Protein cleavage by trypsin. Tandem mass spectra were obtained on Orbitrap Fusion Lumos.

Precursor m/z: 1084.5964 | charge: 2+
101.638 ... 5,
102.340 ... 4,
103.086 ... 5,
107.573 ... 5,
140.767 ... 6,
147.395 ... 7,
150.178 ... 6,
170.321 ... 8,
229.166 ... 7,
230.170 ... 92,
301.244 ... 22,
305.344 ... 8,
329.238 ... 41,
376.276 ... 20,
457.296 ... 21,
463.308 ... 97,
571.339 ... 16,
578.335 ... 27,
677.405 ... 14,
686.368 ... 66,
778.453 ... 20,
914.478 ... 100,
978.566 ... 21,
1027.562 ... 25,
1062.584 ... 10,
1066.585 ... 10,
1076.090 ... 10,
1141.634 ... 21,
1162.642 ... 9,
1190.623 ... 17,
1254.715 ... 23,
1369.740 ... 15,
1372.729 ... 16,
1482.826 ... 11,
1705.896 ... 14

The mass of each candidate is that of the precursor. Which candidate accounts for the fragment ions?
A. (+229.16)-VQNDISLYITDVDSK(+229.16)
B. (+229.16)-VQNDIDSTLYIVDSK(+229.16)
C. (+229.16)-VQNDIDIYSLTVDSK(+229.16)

Answer: C
Per candidate, the matched b and y ions number 12 for A, 13 for B and 18 for C.

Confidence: 99%
Fragment assignments: tag ion at 230.170, a1 at 301.244, b1 at 329.238, y1 at 376.276, b2 at 457.296, y2 at 463.308, b3 at 571.339, y3 at 578.335, y4 at 677.405, b4 at 686.368, y5 at 778.453, b6 at 914.478, y7 at 978.566, b7 at 1027.562, parent-NH3++ at 1076.090, y8 at 1141.634, b8 at 1190.623, y9 at 1254.715, y10 at 1369.740, b10-H2O at 1372.729, y11 at 1482.826, b13 at 1705.896